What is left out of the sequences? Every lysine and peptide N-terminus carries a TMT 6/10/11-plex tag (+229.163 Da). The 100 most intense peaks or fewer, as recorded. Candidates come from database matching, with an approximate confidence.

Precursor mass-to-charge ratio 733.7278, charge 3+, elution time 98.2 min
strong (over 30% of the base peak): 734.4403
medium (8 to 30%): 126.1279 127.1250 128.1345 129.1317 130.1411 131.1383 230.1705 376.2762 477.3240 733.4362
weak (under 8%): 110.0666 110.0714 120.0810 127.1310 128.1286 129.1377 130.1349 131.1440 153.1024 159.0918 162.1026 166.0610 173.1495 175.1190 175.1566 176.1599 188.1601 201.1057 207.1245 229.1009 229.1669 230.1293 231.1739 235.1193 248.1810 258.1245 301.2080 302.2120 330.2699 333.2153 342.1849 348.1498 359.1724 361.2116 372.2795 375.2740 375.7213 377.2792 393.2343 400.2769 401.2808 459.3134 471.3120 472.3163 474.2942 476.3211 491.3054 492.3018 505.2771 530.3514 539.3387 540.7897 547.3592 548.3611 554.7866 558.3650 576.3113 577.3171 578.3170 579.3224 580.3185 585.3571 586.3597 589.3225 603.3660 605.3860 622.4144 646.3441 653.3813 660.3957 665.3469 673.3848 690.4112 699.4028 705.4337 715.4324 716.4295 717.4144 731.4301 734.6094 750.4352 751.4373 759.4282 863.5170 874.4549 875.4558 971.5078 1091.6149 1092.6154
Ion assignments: 129.1317 [reporter ion] | 126.1279 [reporter ion] | 128.1345 [reporter ion] | 127.1250 [reporter ion] | 131.1383 [reporter ion] | 230.1705 [tag ion] | 130.1411 [reporter ion] | 376.2762 [y1] | 874.4549 [b6] | 750.4352 [y4] | 110.0714 [immonium H] | 130.1349 [reporter ion] | 589.3225 [b3] | 875.4558 [b6 13C] | 1091.6149 [y7] | 127.1310 [reporter ion] | 129.1377 [reporter ion] | 646.3441 [b4] | 751.4373 [y4 13C] | 128.1286 [reporter ion] | 539.3387 [y2] | 361.2116 [b1] | 759.4282 [b5] | 653.3813 [y3] | 863.5170 [y5] | 231.1739 [tag ion 13C] | 1092.6154 [y7 13C] | 474.2942 [b2] | 731.4301 [a5] | 971.5078 [b7] | 377.2792 [y1 13C] | 333.2153 [a1] | 554.7866 [b8^2+] | 375.7213 [y4^2+] | 131.1440 [reporter ion] | 342.1849 [internal PML]
Sequence: MLDGLDPHPMLPNYK
Match confidence: 99%
Mods: only the fixed ones; Bond coverage: 13 of 14; Protein match: DNA topoisomerase 2-beta (TOP2B, Q02880); Protein positions: 900-914; Precursor neutral mass: 2198.162 Da; Order taken from the database: P9-M10

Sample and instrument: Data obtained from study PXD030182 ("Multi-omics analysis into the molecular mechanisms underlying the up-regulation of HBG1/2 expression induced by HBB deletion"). Taxon: Homo sapiens. Sample conditions: strain: HUDEP2; material: cells; mixed conditions: wild type and HBB knockout. Enzyme: trypsin. Acquisition: HCD on LTQ Orbitrap.